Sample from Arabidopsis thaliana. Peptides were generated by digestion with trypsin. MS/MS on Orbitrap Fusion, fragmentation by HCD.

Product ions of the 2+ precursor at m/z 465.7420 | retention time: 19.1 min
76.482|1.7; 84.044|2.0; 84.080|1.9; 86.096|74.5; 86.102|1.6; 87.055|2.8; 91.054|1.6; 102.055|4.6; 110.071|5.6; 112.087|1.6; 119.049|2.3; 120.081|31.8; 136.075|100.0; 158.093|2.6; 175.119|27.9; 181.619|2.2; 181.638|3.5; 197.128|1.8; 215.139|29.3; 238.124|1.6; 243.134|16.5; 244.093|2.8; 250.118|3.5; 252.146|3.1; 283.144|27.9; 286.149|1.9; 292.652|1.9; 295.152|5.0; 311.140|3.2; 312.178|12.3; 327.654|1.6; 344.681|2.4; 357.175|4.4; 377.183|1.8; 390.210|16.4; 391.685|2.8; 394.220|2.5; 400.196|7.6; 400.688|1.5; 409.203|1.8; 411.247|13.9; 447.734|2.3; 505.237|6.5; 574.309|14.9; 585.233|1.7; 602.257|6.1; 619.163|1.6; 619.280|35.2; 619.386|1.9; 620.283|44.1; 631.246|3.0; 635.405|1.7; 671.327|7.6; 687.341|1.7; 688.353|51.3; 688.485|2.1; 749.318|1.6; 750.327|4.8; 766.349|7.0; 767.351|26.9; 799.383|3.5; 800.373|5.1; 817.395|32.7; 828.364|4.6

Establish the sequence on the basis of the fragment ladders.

For precursor m/z 465.7420 and charge 2+: neutral mass 929.469 Da.

y ladder from the C-terminus, baseline water + proton = 19.018:
y1 175.119: +156.101 = R
y2 312.178: +137.059 = H
y3 411.247: +99.069 = V
y4 574.309: +163.062 = Y
y5 688.353: +114.044 = N
y6 817.395: +129.042 = E
Beyond the last y ion, up to the whole peptide (MH+): 113.08 = L/I

From the N-terminus, the b series, with one proton (1.007) as its origin:
b2 243.134: +242.127 = a gap, perhaps E + L/I, or K + N
b3 357.175: +114.041 = N

The peptide in the match is IENYVHR, at 929.472 Da by calculation. Note that the steps do not separate L from I.

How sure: very high, 99%
Fragment ions: 84.04 = Imm-E-H2O, 86.10 = Imm-L/I, 87.06 = Imm-N, 102.06 = Imm-E, 110.07 = Imm-H, 112.09 = Imm-R-NH3, 136.08 = Imm-Y, 158.09 = y1-NH3, 175.12 = y1, 215.14 = a2, 243.13 = b2, 244.09 = internal-EN, 295.15 = y2-NH3, 312.18 = y2, 344.68 = y5++, 357.18 = b3, 377.18 = internal-NYV, 394.22 = y3-NH3, 400.20 = y6-H2O++, 400.69 = y6-NH3++, 409.20 = y6++, 411.25 = y3, 574.31 = y4, 671.33 = y5-NH3, 688.35 = y5, 799.38 = y6-H2O, 800.37 = y6-NH3, 817.40 = y6